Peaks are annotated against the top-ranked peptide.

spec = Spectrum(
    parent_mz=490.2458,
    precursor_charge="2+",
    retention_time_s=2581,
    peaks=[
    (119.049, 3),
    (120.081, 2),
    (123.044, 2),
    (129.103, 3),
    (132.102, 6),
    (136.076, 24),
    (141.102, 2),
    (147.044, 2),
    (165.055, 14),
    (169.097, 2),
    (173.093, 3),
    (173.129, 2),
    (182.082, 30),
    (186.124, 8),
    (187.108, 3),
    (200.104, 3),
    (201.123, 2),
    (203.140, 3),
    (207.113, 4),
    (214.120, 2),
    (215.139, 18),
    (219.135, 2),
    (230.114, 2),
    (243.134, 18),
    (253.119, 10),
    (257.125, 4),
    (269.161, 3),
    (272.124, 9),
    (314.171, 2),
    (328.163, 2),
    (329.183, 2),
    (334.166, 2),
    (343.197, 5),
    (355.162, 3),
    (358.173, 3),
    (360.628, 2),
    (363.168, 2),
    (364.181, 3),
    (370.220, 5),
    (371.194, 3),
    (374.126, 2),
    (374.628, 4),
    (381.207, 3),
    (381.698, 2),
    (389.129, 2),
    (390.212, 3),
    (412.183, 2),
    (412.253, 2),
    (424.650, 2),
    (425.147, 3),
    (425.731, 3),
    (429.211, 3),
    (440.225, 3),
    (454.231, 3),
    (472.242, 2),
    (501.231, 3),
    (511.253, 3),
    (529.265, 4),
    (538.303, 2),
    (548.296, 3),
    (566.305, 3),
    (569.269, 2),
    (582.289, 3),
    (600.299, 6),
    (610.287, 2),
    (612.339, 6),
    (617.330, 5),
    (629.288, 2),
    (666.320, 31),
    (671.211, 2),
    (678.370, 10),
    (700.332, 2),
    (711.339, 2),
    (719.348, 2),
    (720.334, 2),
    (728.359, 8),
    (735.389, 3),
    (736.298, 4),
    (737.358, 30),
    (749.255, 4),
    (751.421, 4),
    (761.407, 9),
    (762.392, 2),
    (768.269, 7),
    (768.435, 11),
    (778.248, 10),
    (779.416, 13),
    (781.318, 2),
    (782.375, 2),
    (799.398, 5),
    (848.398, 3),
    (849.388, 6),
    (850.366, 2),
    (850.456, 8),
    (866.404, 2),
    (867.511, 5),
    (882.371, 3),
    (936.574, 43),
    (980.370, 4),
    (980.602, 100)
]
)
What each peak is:
mz,ion
132.102,y1 +L
269.161,y2 +H
440.225,y4 +GN
569.269,y5 +E
666.320,y6 +P
737.358,y7 +A
866.404,y8 +E
243.134,b2 +IE
314.171,b3 +A
848.398,b8
719.348,y7-H2O
720.334,y7-NH3
215.139,a2
355.162,int APEG
Peptide call: IEAPEGNHL
ID confidence: 99%
Chemical formula: C42H66N12O15
Calculated monoisotopic mass: 978.4771 Da
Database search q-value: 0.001

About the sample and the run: The sample under study is from Homo sapiens. Measurement was carried out with no protease digestion. The instrument in this experiment was Orbitrap Ascend.